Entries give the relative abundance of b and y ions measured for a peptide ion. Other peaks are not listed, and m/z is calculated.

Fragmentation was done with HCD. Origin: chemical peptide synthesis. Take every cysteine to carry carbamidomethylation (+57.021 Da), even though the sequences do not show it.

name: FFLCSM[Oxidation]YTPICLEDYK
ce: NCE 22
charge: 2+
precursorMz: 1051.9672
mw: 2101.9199
mz: [147.113,295.144,310.176,408.228,425.203,554.246,568.259,655.291,667.330,802.326,827.360,848.357,904.899,965.390,978.433,1037.497,1066.437,1138.545,1276.574,1301.608,1436.605,1448.644,1535.676,1549.689,1678.731,1695.706,1793.758,1808.790,1956.822]
int: [5.2,17.2,13.8,10.3,10.3,12.1,10.3,3.4,8.6,8.6,27.6,29.3,50.0,17.2,5.2,100.0,34.5,39.6,13.8,22.4,5.2,10.3,24.1,5.2,5.2,13.8,5.2,3.4,1.7]
assignment: ["y1","b2","y2","b3","y3","y4","b4","b5","y5","b6","y6","y13 2+","y14 2+","b7","y15 2+","y8","b8","y9","b10","y10","b11","y11","y12","b12","b13","y13","b14","y14","b15"]

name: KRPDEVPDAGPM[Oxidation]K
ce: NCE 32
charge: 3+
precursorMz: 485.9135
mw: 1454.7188
mz: [147.113,249.145,285.203,294.148,313.666,363.201,366.173,391.201,411.727,448.222,469.241,497.283,519.260,533.270,626.326,634.286,725.394,731.339]
int: [4.0,4.0,6.0,1.0,19.0,26.0,100.0,11.0,2.0,14.0,2.0,17.0,33.0,2.0,78.0,30.0,53.0,62.0]
assignment: ["y1","b4 2+","b2","y2","b5 2+","b6 2+","y7 2+","y3","b7 2+","y4","b8 2+","b4","y5","b10 2+","b5","y6","b6","y7"]

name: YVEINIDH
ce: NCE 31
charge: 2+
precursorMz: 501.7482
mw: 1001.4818
mz: [156.077,263.139,271.104,384.188,392.182,498.231,611.315,740.357,839.426]
int: [100.0,26.0,27.0,7.0,7.0,16.0,17.0,49.0,9.0]
assignment: ["y1","b2","y2","y3","b3","y4","y5","y6","y7"]

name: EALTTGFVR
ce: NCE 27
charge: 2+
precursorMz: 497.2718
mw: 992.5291
mz: [175.119,201.087,274.187,290.166,314.171,340.690,415.219,421.256,478.277,579.325,680.373,793.457,864.494]
int: [8.0,43.0,8.0,2.0,8.0,8.0,4.0,8.0,81.0,99.0,100.0,37.0,3.0]
assignment: ["y1","b2","y2","y5 2+","b3","y6 2+","b4","y3","y4","y5","y6","y7","y8"]

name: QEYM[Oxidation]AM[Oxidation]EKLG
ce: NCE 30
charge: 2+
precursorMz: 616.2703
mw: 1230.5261
mz: [189.123,258.108,317.218,406.188,421.172,446.261,487.720,522.212,568.207,578.754,593.296,639.244,664.333,786.280,811.369,915.322,974.432,1043.417]
int: [53.0,100.0,52.0,10.0,25.0,28.0,70.0,14.0,30.0,17.0,27.0,15.0,89.0,30.0,94.0,43.0,79.0,22.0]
assignment: ["y2","b2","y3","y7 2+","b3","y4","y8 2+","b8 2+","b4","b9 2+","y5","b5","y6","b6","y7","b7","y8","b8"]

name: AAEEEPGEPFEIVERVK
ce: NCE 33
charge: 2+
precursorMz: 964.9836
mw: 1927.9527
mz: [143.081,147.113,246.181,272.124,401.167,402.282,530.209,531.325,558.824,623.346,630.393,651.856,684.284,700.383,743.477,764.904,813.326,829.425,872.520,893.947,929.465,1019.588,1116.641,1245.684,1302.705,1399.758,1528.801,1657.843]
int: [21.0,3.0,2.0,22.0,26.0,12.0,14.0,11.0,17.0,2.0,20.0,3.0,5.0,66.0,18.0,4.0,11.0,2.0,11.0,3.0,2.0,7.0,100.0,6.0,14.0,86.0,5.0,2.0]
assignment: ["b2","y1","y2","b3","b4","y3","b5","y4","y9 2+","y10 2+","y5","y11 2+","b7","y12 2+","y6","y13 2+","b8","y14 2+","y7","y15 2+","y16 2+","y8","y9","y10","y11","y12","y13","y14"]

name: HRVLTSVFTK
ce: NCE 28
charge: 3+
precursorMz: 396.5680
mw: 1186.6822
mz: [147.113,147.587,197.121,198.118,247.652,248.160,253.664,294.167,304.187,341.692,347.703,393.236,395.229,397.238,398.234,470.772,494.297,506.320,521.296,525.819,581.329,607.367,682.377,694.399,793.468,795.461,894.529,940.536]
int: [64.0,10.0,14.0,1.0,2.0,48.0,34.0,16.0,19.0,2.0,51.0,16.0,54.0,100.0,2.0,22.0,19.0,23.0,9.0,14.0,41.0,10.0,26.0,63.0,98.0,8.0,3.0,21.0]
assignment: ["y1","b2 2+","b3 2+","y3 2+","y4 2+","y2","b4 2+","b2","b5 2+","y6 2+","b6 2+","b3","y3","b7 2+","y7 2+","b8 2+","y4","b4","b9 2+","y9 2+","y5","b5","y6","b6","b7","y7","y8","b8"]